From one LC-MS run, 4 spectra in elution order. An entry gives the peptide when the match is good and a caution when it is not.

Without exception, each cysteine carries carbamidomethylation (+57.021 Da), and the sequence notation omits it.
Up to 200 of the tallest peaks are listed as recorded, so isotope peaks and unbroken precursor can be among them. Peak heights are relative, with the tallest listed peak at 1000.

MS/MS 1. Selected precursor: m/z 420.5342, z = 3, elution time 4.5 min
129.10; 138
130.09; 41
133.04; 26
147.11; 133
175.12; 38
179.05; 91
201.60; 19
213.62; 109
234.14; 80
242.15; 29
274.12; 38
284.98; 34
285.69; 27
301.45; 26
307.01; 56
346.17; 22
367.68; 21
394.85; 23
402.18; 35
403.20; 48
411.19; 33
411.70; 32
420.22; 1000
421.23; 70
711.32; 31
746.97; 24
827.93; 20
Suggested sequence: none found

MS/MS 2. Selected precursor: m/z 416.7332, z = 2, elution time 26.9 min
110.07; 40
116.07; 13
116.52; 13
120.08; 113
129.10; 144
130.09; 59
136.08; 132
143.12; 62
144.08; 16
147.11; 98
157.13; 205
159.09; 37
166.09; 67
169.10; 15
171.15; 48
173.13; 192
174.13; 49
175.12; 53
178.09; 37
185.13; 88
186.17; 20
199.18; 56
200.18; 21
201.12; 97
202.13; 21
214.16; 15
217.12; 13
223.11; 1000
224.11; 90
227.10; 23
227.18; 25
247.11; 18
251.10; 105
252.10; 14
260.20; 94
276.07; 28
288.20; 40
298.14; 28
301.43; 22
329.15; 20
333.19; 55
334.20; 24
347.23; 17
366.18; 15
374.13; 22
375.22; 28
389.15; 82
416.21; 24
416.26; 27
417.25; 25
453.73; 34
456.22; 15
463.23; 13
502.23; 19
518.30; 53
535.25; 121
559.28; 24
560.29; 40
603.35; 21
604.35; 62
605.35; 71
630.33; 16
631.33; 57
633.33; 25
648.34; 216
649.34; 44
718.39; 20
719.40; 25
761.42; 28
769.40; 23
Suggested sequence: ALICDLK
How sure: near certain
Peak annotations: 648.34: y5, 157.13: a2, 129.10: y1-H2O, 535.25: y4, 147.11: y1, 260.20: y2, 185.13: b2, 389.15: int. ICD, 130.09: y1-NH3, 649.34: y5 iso1, 375.22: y3, 761.42: y6, 502.23: int. LICD, 630.33: y5-H2O

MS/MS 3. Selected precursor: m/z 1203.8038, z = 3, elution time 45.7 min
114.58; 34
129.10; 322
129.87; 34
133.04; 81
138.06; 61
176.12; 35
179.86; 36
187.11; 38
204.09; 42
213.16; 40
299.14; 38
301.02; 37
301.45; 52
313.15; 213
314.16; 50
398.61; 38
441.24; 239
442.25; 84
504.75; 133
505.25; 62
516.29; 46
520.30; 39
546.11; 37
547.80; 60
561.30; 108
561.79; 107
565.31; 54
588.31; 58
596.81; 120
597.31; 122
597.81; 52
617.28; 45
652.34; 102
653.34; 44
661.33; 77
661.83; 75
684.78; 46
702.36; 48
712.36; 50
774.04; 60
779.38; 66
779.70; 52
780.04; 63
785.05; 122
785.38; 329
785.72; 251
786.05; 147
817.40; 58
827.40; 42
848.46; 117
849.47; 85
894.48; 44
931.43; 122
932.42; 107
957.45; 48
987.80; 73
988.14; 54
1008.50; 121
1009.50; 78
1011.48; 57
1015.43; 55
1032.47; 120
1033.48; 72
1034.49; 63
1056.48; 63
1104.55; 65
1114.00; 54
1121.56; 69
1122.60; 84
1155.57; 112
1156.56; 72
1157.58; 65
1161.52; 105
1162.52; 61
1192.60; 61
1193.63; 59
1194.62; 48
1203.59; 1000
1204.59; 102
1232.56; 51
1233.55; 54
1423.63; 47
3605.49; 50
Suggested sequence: no confident match

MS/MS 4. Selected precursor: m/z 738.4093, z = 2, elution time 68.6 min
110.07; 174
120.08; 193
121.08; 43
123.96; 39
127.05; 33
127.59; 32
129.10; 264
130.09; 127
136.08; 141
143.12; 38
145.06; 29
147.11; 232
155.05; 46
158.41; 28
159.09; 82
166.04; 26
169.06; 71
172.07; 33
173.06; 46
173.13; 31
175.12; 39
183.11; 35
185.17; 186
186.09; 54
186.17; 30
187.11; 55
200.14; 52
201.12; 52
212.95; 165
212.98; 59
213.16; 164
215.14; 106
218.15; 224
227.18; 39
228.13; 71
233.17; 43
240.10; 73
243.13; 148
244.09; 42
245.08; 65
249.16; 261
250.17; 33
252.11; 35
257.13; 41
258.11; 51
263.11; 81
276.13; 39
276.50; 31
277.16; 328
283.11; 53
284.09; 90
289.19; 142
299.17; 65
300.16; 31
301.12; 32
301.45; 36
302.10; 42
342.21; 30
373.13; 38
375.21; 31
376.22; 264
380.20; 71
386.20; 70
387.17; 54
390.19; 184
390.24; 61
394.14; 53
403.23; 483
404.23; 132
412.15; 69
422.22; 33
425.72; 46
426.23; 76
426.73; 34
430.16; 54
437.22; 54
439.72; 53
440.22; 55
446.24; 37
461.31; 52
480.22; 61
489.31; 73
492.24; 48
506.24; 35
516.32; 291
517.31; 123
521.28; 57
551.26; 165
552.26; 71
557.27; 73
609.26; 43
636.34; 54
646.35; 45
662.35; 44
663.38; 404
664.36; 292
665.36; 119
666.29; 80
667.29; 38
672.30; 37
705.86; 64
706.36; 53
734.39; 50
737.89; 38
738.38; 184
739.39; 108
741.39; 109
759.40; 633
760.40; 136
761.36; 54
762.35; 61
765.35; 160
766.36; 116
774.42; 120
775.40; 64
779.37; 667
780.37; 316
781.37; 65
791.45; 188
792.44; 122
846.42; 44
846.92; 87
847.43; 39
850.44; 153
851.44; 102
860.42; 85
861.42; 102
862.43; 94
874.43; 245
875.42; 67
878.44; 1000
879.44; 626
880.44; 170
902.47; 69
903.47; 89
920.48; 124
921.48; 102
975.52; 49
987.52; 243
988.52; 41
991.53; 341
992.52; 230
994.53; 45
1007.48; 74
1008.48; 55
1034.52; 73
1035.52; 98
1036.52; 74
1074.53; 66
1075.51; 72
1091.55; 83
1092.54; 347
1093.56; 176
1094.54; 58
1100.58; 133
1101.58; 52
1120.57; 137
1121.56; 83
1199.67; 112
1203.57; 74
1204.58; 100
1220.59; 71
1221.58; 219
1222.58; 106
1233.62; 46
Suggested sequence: LYVILGSCLFYK
How sure: long shot
Peak annotations: 277.16: b2, 376.22: b3, 129.10: y1-H2O, 249.16: a2, 147.11: y1, 120.08: imm F, 136.08: imm Y, 1100.58: y9, 130.09: y1-NH3, 489.31: b4, 440.22: y3-NH3, 461.31: a4, 1101.58: y9 iso1, 121.08: imm F iso1, 250.17: a2 iso1
Looks chimeric with: LGEHNIDVLEGNEQFINAAK [z=3] - 218.15: y2, 289.19: y3, 300.16: b3, 403.23: y4, 437.22: b4, 516.32: y5, 551.26: b5, 663.38: y6, 779.37: b7, 878.44: b8, 920.48: y8, 991.53: b9, 1091.55: y10, 1120.57: b10, 1220.59: y11

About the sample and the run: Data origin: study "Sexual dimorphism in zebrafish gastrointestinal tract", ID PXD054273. The biological source of the sample is Danio rerio. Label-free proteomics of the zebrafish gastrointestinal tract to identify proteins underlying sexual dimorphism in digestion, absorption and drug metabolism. Protein cleavage by trypsin. Fragmentation: HCD; instrument: Q Exactive HF.